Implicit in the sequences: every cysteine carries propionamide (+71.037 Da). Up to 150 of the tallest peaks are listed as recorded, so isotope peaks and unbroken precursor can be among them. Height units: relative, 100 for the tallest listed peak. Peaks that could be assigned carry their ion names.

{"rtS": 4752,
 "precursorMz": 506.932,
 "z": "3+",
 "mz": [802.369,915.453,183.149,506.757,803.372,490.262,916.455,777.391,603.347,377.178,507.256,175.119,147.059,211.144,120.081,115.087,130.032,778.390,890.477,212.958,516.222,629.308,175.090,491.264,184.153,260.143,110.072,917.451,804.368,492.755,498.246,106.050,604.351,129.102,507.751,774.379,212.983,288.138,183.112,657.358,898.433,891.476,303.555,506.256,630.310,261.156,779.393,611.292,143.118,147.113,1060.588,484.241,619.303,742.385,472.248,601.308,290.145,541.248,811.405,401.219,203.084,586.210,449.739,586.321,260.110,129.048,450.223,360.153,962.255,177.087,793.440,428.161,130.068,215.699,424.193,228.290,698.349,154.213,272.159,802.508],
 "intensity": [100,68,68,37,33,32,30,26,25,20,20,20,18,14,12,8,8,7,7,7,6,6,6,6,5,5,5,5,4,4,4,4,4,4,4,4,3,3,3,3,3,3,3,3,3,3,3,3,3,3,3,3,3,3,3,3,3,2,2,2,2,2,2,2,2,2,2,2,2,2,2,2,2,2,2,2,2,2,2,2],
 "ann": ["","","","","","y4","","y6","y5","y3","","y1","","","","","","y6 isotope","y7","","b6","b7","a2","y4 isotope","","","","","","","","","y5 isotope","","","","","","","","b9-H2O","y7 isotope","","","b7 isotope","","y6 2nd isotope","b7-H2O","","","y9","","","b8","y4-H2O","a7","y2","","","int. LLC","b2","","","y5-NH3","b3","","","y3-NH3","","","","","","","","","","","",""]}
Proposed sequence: MAGAQGLLCLLSDR
Confidence: almost certain, 99%
Modified residues: only the fixed ones | Formula: C63H111N19O20S2 | Intensity explained: 27% | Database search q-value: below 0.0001 | Organism: Bos taurus | Neutral mass: 1517.774 Da | Order not fixed by the main ion series: M1-A2, A4-Q5

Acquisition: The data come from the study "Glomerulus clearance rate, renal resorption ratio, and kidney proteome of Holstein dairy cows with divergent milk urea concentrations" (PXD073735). Species of origin: Bos taurus. Sample conditions: strain: German Holstein; material: kidney cortex and medulla; medium: total mixed ration, 15% crude protein. The proteins underwent trypsin digestion. Data acquired on Q Exactive HF.